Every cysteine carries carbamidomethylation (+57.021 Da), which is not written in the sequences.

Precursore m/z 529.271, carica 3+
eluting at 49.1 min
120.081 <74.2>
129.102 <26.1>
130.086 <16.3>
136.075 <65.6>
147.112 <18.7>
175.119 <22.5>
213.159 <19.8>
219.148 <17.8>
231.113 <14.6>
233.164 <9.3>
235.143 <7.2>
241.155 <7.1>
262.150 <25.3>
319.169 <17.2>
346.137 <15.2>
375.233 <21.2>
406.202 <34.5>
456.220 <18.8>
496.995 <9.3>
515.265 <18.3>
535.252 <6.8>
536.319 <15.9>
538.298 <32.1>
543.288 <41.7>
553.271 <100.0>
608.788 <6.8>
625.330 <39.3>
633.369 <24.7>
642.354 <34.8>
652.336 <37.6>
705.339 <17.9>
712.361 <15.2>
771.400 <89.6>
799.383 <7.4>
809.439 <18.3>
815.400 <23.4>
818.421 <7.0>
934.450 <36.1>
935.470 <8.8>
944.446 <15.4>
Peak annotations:
175.119  y1
262.150  y2
319.169  y3
406.202  y4
553.271  y5
652.336  y6
815.400  y7
944.446  y8
543.288  b5
642.354  b6
771.400  b7
934.450  b8
625.330  b6-NH3
120.081  imm F
136.075  imm Y
Sequence: RSEAVVEYVFSGSR
Confidence: 0.99
Modified residues: none; Share of listed intensity explained: 63%; Protein: Staphylococcal nuclease domain-containing protein 1 (SND1, Q7KZF4); Protein positions: 526-539; Species: Homo sapiens; Order taken from the database: R1-V5

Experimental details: The sample was sourced from Homo sapiens. Fragmentation by HCD.